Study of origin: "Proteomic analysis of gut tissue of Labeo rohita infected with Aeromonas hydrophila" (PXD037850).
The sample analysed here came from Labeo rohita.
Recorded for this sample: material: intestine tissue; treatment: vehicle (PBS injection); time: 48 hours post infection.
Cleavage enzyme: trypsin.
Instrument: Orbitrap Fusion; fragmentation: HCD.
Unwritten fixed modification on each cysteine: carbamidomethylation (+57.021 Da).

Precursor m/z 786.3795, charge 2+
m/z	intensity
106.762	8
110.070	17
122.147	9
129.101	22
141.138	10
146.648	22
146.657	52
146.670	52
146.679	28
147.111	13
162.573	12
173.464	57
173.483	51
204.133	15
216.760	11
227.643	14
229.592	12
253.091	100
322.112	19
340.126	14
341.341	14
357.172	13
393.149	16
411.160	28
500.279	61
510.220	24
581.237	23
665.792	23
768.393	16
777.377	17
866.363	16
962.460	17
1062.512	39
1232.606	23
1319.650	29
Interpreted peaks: 253.091 is b(2), 500.279 is y(5), 1062.512 is y(10), 1319.650 is y(13), 411.160 is b(4), 510.220 is b(5), 1232.606 is y(12), 129.101 is y(1)-H2O, 322.112 is b(3)-H2O, 777.377 is prec-H2O^2, 110.070 is H immonium, 393.149 is b(4)-H2O, 340.126 is b(3), 147.111 is y(1)
Leading candidate: DHSAVTCSLTPQGAK (0.90)
Mods: only the fixed ones | Calculated monoisotopic mass: 1570.7410 Da | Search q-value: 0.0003 | Residues whose order the peaks leave open: D1-H2, T6-T10, P11-A14